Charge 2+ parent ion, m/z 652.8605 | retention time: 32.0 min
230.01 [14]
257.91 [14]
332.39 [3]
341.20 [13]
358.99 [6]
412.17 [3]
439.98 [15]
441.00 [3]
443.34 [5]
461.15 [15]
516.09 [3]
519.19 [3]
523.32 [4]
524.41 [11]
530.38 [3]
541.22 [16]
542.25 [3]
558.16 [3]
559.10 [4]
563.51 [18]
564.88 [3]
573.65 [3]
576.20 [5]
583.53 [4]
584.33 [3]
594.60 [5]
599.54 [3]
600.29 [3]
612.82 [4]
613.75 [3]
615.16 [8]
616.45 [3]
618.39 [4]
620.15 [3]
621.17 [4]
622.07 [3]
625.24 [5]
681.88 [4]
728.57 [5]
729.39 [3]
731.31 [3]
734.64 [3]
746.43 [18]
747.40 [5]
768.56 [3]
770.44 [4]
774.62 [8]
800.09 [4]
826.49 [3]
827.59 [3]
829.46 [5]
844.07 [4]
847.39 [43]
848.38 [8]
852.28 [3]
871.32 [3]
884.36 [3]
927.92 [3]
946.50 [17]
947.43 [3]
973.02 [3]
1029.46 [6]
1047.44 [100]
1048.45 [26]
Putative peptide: (cam)-TVTVTLGDEKGK
Confidence in the match: leaning
Fragment ions:
461.15 y(4)
576.20 y(5) +D
746.43 y(7) +LG
847.39 y(8) +T
946.50 y(9) +V
1047.44 y(10) +T
524.41 y(10)²⁺
257.91 b(2) +(cam)-TV
358.99 b(3) +T
558.16 y(5)-H2O
615.16 y(6)-H2O
1029.46 y(10)-H2O
341.20 b(3)-H2O
439.98 b(4)-H2O
541.22 b(5)-H2O
230.01 a(2)
441.00 b(4)-H2O 13C
542.25 b(5)-H2O 13C
747.40 y(7) 13C
848.38 y(8) 13C
947.43 y(9) 13C
1048.45 y(10) 13C

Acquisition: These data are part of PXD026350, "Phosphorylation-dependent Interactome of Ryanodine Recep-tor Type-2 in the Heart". The origin of the sample is Mus musculus. Experimental condition: material: heart ventricle lysate. The proteins were cleaved with trypsin. Peptides were fragmented with CID and the spectra were recorded on LTQ Orbitrap Discovery. Fragment masses are of low resolution, good to about 0.5 m/z.